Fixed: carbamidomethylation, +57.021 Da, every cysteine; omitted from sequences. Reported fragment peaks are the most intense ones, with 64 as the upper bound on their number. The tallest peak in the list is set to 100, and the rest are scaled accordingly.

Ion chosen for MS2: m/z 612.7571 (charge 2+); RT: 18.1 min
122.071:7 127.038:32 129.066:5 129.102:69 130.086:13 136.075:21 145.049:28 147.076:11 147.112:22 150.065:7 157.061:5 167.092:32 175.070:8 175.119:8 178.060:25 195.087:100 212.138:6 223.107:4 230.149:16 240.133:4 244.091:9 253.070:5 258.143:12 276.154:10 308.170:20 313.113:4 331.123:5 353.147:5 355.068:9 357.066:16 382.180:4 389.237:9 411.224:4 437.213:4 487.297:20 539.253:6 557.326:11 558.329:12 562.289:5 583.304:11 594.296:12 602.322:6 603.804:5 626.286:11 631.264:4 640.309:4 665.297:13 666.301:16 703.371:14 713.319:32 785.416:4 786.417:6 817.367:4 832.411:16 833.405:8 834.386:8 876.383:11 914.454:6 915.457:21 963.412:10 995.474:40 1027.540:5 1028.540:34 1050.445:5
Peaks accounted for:
175.12: y1+ +R
539.25: y5+
626.29: y6+ +S
713.32: y7+ +S
876.38: y8+ +Y
963.41: y9+ +S
1050.45: y10+ +S
175.07: b2+ +SS
157.06: b2-H2O+
244.09: b3-H2O+
331.12: b4-H2O+
147.08: a2+
136.08: immonium Y
Candidate: SSSSYSSSGYGR, probability 99%
Modifications: none
Molecular formula: C49H73N15O22
Error: -4.7 ppm
Intensity explained: 16%
Species: Mus musculus
Cleavage: one end was not made by the enzyme

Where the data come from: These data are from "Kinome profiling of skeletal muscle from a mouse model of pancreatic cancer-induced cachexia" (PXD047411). The sample under study is from Mus musculus. Recorded for this sample: strain: C57BL/6J; material: quadriceps muscle; extract: multiplexed kinase inhibitor bead enrichment. Peptides were generated by digestion with trypsin. The instrument in this experiment was Q Exactive HF; ions were fragmented by HCD.